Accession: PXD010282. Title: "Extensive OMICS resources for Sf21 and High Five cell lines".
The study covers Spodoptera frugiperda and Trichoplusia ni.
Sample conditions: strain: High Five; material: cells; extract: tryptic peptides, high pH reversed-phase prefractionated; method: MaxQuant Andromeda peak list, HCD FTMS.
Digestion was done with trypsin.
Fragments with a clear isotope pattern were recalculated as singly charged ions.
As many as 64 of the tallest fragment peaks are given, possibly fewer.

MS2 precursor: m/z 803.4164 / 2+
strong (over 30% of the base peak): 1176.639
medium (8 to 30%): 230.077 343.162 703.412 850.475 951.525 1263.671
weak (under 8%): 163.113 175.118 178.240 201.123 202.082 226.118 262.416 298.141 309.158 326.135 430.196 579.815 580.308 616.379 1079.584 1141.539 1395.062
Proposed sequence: NDLSPQTFSGLASLR [very strong]
Chemical formula: C69H112N20O24; Calculated monoisotopic mass: 1604.8158 Da; Mass error: +1.5 ppm; Share of listed intensity explained: 95%; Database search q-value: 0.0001; From protein: Inositol hexakisphosphate and diphosphoinositol-pentakisphosphate kinase (LOC113491732, A0A7E5V8R7); Residues the ladder does not order: N1-D2, G10-L14
Explained peaks: y1 = 175.118 | y6 = 616.379 | y7 = 703.412 | y8 = 850.475 | y9 = 951.525 | y10 = 1079.584 | y11 = 1176.639 | y12 = 1263.671 | b2 = 230.077 | b3 = 343.162 | b4 = 430.196 | y11-H2O(2+) = 579.815 | y11-NH3(2+) = 580.308 | b3-NH3 = 326.135 | a2 = 202.082 | int LS = 201.123 | int PQ = 226.118